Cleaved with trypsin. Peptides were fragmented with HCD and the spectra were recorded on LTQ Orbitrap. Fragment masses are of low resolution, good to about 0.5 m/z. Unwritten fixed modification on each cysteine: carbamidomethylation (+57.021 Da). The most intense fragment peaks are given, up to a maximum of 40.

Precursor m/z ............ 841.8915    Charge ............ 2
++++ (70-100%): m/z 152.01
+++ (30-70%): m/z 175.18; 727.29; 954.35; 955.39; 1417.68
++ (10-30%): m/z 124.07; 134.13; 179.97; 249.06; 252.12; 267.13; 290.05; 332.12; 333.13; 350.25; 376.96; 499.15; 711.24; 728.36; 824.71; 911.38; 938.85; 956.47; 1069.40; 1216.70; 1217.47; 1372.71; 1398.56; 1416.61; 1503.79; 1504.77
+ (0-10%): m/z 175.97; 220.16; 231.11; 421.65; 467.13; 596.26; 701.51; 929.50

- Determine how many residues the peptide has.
  Residues: 14.

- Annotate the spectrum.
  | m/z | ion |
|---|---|
| 152.01 | a1 |
| 175.18 | y1 |
| 179.97 | b1 |
| 249.06 | b2-H2O |
| 267.13 | b2 |
| 290.05 | y2 |
| 350.25 | b3-H2O |
| 467.13 | b4 |
| 499.15 | y4-NH3 |
| 596.26 | b5-H2O |
| 701.51 | a6 |
| 711.24 | b6-H2O |
| 727.29 | y6 |
| 728.36 | y6 M+1 |
| 954.35 | y8 |
| 955.39 | y8 M+1 |
| 1069.40 | y9 |
| 1216.70 | y10 |
| 1398.56 | y12-H2O |
| 1416.61 | y12 |
| 1503.79 | y13 |
| 1504.77 | y13 M+1 |

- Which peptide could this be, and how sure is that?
  (+42.01)-HSTVFDNLPNPEDR (high, 85%)

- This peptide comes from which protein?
  Serotransferrin (TF, Q29443, Bos taurus), residues 230 to 243.

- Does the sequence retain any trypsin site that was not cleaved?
  No.

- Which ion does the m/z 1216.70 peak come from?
  The peak at m/z 1216.70 is y10: the last 10 residues (FDNLPNPEDR), charge 1+.